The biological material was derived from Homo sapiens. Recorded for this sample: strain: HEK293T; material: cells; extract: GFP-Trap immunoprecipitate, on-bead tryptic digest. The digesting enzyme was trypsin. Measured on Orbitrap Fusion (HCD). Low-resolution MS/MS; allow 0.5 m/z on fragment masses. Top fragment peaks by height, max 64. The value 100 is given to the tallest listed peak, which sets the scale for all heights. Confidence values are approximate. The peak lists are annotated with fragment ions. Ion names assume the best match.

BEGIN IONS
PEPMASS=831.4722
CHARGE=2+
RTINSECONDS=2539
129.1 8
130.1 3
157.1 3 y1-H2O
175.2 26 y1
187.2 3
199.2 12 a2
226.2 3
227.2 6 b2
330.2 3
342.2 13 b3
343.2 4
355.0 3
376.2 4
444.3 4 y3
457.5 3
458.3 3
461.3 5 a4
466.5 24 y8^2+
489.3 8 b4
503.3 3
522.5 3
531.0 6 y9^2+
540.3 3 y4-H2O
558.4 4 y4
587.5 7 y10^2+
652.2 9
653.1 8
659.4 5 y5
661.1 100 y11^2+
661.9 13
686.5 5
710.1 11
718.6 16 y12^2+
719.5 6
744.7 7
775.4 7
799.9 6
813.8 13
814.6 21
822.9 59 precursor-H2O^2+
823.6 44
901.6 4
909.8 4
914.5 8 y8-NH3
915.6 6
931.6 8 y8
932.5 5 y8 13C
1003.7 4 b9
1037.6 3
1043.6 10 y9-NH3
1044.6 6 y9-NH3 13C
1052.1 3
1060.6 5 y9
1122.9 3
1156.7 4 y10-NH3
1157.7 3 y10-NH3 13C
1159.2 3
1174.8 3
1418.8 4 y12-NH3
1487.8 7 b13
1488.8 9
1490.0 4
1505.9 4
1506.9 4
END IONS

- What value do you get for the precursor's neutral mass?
  The expression (m/z − 1.00728) × 2 evaluates to 1660.930 Da.

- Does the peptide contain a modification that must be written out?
  No modifications to list.

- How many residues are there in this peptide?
  14 residues long.

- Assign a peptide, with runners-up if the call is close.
  LIDFLESGKTNLRR 99%

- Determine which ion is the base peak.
  You are looking at y11^2+ at m/z 661.1, which corresponds to the last 11 residues (FLESGKTNLRR), charge 2+.

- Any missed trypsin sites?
  The count is 2, after K9 and R13.

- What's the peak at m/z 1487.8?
  m/z 1487.8 = b13; the first 13 residues (LIDFLESGKTNLR), charge 1+.

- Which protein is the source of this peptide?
  Probable ATP-dependent RNA helicase DDX17 (DDX17, Q92841), residues 305 to 318.